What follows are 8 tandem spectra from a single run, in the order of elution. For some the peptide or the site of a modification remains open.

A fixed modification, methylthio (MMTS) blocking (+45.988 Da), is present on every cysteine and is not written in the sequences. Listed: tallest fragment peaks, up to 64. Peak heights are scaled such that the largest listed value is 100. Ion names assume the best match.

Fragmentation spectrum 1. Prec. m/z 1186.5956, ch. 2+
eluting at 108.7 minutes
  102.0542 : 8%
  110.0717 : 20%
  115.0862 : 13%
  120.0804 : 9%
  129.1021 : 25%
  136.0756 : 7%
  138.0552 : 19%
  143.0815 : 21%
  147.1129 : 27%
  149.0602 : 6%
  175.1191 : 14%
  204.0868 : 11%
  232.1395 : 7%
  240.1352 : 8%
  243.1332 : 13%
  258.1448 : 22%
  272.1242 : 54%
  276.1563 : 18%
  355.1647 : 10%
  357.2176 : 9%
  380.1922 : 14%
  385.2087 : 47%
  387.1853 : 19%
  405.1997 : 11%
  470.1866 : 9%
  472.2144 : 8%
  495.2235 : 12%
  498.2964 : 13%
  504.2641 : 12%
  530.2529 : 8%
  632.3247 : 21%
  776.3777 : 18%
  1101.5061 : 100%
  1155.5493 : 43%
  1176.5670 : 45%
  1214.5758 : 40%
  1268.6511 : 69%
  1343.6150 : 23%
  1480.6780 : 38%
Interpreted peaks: 102.0542 = imm. E | 110.0717 = imm. H | 115.0862 = a2 | 129.1021 = y1-H2O | 136.0756 = imm. Y | 143.0815 = b2 | 147.1129 = y1 | 243.1332 = int EL | 258.1448 = y2-H2O | 272.1242 = b3 | 276.1563 = y2 | 380.1922 = int LHE | 385.2087 = b4 | 387.1853 = y3-H2O | 405.1997 = y3 | 470.1866 = int PEQD | 495.2235 = int DLHE | 498.2964 = b5 | 504.2641 = y4 | 632.3247 = y5 | 776.3777 = b7 | 1101.5061 = y9 | 1155.5493 = b10 | 1176.5670 = prec-NH3^2 | 1214.5758 = y10 | 1268.6511 = b11 | 1343.6150 = y11 | 1480.6780 = y12
Potential peptides:
1. AAELLYDLHELPEQDQVEEK at M+3: 0.90
Intensity explained: 87%
Backbone bonds with an ion: 14 of 19
Protein: RING-type E3 ubiquitin transferase (RNF213, A0A8V1ALH0)
Measured neutral mass: 2371.177 Da (M+3 peak)
Order not shown by the fragments: Y6-D7, P12-D15

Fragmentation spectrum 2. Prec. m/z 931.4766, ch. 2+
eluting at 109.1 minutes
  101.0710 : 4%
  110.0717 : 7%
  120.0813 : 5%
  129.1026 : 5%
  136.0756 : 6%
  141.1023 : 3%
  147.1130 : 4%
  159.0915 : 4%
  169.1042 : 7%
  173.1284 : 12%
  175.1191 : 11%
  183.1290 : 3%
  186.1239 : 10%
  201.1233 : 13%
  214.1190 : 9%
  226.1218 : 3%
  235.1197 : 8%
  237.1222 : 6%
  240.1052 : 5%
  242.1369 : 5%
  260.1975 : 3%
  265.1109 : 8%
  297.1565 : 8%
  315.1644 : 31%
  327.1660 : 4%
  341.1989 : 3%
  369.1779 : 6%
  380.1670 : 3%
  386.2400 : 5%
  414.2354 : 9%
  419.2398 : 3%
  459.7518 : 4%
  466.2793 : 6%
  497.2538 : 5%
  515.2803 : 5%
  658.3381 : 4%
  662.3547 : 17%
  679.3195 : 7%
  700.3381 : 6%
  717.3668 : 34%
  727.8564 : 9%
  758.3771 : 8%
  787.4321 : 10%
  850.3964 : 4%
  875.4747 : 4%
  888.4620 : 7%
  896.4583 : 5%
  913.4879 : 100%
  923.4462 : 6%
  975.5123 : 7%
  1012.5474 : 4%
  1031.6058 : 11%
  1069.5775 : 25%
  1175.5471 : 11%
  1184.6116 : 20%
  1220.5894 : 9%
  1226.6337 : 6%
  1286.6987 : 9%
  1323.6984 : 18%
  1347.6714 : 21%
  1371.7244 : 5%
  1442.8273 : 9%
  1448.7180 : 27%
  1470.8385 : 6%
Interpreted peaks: 120.0813 = imm. F | 136.0756 = imm. Y | 173.1284 = a2 | 175.1191 = y1 | 186.1239 = int VN-CO | 201.1233 = b2 | 214.1190 = int VN | 297.1565 = b3-H2O | 315.1644 = b3 | 369.1779 = int DGVP | 386.2400 = a4 | 414.2354 = b4 | 419.2398 = y3 | 515.2803 = b5 | 700.3381 = y6-NH3 | 717.3668 = y6 | 850.3964 = b8 | 896.4583 = y8-NH3 | 913.4879 = y8 | 1012.5474 = y9 | 1069.5775 = y10 | 1184.6116 = y11 | 1347.6714 = y12 | 1448.7180 = y13
Potential peptides:
1. TVNVTYDGVPVPNSPFR: 0.99
Intensity explained: 59%
Backbone bonds with an ion: 11 of 16
Measured neutral mass: 1860.939 Da
Order not shown by the fragments: T1-V2, P10-V11, P12-S14, P15-F16

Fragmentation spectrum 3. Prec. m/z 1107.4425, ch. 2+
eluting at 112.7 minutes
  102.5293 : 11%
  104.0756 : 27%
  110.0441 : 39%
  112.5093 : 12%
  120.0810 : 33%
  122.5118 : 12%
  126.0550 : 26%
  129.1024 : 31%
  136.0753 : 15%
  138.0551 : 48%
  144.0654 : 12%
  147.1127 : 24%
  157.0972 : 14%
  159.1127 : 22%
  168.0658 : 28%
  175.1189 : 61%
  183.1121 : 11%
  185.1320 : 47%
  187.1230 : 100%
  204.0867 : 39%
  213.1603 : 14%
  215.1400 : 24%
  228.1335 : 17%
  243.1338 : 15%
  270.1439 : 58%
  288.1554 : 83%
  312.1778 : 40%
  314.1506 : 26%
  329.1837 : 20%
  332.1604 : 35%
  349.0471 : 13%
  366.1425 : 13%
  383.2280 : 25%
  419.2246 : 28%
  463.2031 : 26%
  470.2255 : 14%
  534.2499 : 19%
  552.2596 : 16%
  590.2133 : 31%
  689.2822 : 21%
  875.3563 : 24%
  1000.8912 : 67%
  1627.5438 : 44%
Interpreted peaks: 159.1127 = a2 | 175.1189 = y1 | 270.1439 = b3-H2O | 288.1554 = b3 | 312.1778 = y2 | 383.2280 = b4-H2O | 590.2133 = y4 | 689.2822 = y5 | 875.3563 = y6 | 1627.5438 = y13
Potential peptides:
1. SVTINADTTCGNDWVCEHR at M+1: 0.50
2. SVTIN(deam)ADTTCGNDWVCEHR: 0.35
Measured neutral mass: 2212.870 Da (M+1 peak)

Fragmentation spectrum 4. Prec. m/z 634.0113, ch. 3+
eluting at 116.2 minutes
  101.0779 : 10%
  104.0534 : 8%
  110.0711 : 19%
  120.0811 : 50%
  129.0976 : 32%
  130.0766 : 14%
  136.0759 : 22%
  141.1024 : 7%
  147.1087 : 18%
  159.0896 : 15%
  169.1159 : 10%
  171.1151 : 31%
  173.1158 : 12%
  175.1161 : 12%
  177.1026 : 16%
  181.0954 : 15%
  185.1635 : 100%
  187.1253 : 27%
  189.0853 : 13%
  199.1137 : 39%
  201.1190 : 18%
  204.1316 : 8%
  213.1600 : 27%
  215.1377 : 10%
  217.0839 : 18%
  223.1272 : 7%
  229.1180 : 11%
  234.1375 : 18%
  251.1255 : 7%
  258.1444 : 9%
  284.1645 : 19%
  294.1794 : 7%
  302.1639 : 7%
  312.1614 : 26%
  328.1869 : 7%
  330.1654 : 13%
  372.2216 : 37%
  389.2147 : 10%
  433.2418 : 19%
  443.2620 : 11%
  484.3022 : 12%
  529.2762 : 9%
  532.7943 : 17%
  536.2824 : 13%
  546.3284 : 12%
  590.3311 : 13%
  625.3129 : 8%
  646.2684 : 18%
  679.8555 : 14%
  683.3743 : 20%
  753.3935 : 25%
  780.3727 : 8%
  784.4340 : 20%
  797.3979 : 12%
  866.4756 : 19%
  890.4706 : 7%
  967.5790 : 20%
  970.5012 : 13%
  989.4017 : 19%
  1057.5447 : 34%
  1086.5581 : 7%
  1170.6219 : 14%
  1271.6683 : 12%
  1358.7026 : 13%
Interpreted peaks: nothing assigned
Potential peptides: unassigned
Measured neutral mass: 1899.012 Da

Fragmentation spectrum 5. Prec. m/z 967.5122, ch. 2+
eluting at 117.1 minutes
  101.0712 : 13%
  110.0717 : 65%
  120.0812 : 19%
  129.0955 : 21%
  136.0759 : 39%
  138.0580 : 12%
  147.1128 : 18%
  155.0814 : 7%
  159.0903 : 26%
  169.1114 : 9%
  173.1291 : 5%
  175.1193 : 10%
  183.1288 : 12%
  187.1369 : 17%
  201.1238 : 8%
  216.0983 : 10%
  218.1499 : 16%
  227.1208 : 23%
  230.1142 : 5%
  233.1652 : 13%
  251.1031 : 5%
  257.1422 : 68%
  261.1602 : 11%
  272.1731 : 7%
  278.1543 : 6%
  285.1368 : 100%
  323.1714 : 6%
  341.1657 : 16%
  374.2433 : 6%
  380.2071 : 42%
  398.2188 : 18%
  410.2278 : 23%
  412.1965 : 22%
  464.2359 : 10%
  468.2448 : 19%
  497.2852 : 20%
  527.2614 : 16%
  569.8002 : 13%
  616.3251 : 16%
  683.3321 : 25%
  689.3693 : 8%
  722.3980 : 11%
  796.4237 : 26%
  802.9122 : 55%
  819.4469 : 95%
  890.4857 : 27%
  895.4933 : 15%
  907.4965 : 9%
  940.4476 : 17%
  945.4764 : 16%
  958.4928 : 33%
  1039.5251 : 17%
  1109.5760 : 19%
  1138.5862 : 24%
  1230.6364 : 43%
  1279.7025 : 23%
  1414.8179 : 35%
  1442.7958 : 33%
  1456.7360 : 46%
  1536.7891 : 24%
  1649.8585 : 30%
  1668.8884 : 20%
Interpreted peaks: 101.0712 = imm. Q | 110.0717 = imm. H | 120.0812 = imm. F | 136.0759 = imm. Y | 147.1128 = y1 | 201.1238 = y2-NH3 | 216.0983 = int SQ | 218.1499 = y2 | 233.1652 = int FI-CO | 251.1031 = int SY | 257.1422 = a2 | 261.1602 = int FI | 285.1368 = b2 | 380.2071 = b3-H2O | 398.2188 = b3 | 468.2448 = y4 | 527.2614 = b4 | 569.8002 = b10^2 | 683.3321 = y6 | 796.4237 = y7 | 895.4933 = y8 | 940.4476 = b8 | 958.4928 = prec-H2O^2 | 1039.5251 = b9 | 1109.5760 = y10 | 1138.5862 = b10 | 1279.7025 = y12 | 1536.7891 = y14 | 1649.8585 = y15
Potential peptides:
1. HFIEQGIDVVLSQSYAK: 0.90
Intensity explained: 52%
Backbone bonds with an ion: 12 of 16
Protein: Aspartate aminotransferase, mitochondrial (GOT2, P00508)
Measured neutral mass: 1933.010 Da
Order not shown by the fragments: H1-F2, G6-I7, S12-Q13, S14-Y15

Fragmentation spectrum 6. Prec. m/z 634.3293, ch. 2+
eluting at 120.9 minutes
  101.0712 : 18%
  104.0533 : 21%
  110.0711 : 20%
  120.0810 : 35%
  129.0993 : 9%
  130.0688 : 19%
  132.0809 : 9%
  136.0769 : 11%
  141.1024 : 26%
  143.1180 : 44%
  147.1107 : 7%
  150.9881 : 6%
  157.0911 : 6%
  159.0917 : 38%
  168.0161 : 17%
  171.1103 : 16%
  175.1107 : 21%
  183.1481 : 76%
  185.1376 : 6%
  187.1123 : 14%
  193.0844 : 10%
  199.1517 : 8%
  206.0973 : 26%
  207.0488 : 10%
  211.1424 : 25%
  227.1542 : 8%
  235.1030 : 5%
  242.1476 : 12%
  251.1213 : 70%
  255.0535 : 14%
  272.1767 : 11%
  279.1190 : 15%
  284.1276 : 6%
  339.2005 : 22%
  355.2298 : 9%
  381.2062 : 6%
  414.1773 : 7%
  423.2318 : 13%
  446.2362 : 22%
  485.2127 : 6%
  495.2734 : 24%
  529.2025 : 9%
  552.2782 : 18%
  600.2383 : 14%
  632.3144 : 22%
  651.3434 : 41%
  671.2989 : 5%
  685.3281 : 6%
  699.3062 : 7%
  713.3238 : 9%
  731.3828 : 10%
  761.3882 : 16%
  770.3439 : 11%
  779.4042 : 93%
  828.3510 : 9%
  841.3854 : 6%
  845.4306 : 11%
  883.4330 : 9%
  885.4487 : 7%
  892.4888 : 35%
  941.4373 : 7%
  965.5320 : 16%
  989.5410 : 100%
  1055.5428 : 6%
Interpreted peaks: 101.0712 = imm. Q | 104.0533 = imm. M | 120.0810 = imm. F | 183.1481 = int PI-CO | 211.1424 = int PI | 242.1476 = int IQ | 251.1213 = a2 | 279.1190 = b2 | 339.2005 = int PIQ | 423.2318 = y3 | 495.2734 = y8^2 | 552.2782 = y4 | 651.3434 = y5 | 761.3882 = y6-H2O | 779.4042 = y6 | 845.4306 = b7 | 892.4888 = y7 | 989.5410 = y8
Potential peptides:
1. MFPIQVEFTR: 0.99
Intensity explained: 53%
Backbone bonds with an ion: 6 of 9
Measured neutral mass: 1266.644 Da
Order not shown by the fragments: M1-F2, F8-R10

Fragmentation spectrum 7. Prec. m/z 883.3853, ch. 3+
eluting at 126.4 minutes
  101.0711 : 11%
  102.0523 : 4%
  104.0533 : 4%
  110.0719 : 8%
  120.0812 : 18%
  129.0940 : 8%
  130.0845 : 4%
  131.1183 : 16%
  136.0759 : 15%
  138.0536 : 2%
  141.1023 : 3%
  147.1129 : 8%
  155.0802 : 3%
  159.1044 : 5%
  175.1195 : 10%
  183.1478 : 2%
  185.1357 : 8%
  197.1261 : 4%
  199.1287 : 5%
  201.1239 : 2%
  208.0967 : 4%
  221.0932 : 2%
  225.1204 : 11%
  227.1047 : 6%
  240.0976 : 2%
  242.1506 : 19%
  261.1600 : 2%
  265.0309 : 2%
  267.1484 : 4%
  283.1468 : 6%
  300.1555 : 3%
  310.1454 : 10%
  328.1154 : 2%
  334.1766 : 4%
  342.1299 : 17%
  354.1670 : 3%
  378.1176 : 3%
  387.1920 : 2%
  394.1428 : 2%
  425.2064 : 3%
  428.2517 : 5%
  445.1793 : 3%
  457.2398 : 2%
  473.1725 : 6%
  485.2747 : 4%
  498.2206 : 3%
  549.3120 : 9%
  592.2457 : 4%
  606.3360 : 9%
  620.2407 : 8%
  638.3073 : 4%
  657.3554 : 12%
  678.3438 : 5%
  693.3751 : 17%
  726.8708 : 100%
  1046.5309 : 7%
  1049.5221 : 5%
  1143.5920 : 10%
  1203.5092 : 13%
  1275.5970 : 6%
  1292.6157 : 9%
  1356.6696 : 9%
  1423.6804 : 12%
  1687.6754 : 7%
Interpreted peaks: 101.0711 = imm. Q | 104.0533 = imm. M | 110.0719 = imm. H | 120.0812 = imm. F | 130.0845 = y1-NH3 | 147.1129 = y1 | 225.1204 = b2-NH3 | 242.1506 = b2 | 267.1484 = y2-NH3 | 342.1299 = int PED | 394.1428 = int DMF | 473.1725 = int PEDM | 549.3120 = y5 | 606.3360 = y6 | 620.2407 = int PEDMF | 638.3073 = y12-NH3^2 | 693.3751 = y7 | 1049.5221 = y10 | 1203.5092 = y21^2 | 1275.5970 = y12-NH3 | 1292.6157 = y12 | 1423.6804 = y13 | 1687.6754 = y15
Potential peptides:
1. IQPEDMFVCDMNEQDISGPPAHK at M+1: 0.90
Intensity explained: 41%
Backbone bonds with an ion: 9 of 22
Protein: Methylthioribulose-1-phosphate dehydratase (APIP, Q5ZLP2)
Measured neutral mass: 2647.134 Da (M+1 peak)
Order not shown by the fragments: I1-Q2, P3-V8, C9-D10, N12-E13, Q14-I16, P19-H22

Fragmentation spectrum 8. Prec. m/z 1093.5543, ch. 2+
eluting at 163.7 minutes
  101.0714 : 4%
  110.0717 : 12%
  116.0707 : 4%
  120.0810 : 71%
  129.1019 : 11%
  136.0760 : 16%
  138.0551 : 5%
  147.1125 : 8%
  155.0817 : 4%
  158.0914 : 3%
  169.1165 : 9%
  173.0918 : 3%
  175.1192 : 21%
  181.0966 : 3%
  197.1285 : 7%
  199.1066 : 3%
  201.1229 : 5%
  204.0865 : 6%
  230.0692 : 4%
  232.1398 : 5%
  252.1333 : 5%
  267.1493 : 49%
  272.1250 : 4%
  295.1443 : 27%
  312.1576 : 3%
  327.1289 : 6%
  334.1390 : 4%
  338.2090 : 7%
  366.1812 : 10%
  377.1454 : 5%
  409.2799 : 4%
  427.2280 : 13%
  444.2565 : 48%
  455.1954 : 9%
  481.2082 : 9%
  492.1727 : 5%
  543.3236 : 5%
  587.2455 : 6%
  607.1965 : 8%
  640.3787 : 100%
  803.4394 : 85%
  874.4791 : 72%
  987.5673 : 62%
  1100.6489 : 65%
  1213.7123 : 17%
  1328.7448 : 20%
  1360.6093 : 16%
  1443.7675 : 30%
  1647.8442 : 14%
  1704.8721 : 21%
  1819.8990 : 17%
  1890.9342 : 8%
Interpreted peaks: 120.0810 = imm. F | 136.0760 = imm. Y | 155.0817 = int TA-H2O | 158.0914 = y1-NH3 | 173.0918 = int TA | 175.1192 = y1 | 181.0966 = int PT-H2O | 197.1285 = int PV | 199.1066 = int PT | 267.1493 = a2 | 295.1443 = b2 | 334.1390 = int FAD | 366.1812 = b3 | 377.1454 = int DGGF | 427.2280 = y4-NH3 | 444.2565 = y4 | 481.2082 = b4 | 543.3236 = y5 | 640.3787 = y6 | 803.4394 = y7 | 874.4791 = y8 | 987.5673 = y9 | 1100.6489 = y10 | 1213.7123 = y11 | 1328.7448 = y12 | 1443.7675 = y13 | 1647.8442 = y15 | 1704.8721 = y16 | 1819.8990 = y17 | 1890.9342 = y18
Potential peptides:
1. FFADGGFDDILLAYPVPTAR at M+1: 0.99
Intensity explained: 85%
Backbone bonds with an ion: 15 of 19
Measured neutral mass: 2185.094 Da (M+1 peak)
Order not shown by the fragments: G6-F7, P17-A19

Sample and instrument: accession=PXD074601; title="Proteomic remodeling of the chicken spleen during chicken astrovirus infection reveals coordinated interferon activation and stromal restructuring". The material is from Gallus gallus. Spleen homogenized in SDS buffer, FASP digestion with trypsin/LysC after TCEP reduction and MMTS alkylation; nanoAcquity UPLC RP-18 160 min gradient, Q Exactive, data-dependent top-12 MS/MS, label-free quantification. Sample conditions: strain: specific-pathogen-free White Leghorn; material: spleen; time: 4 days post-infection. Enzyme: trypsin. Spectra from Q Exactive.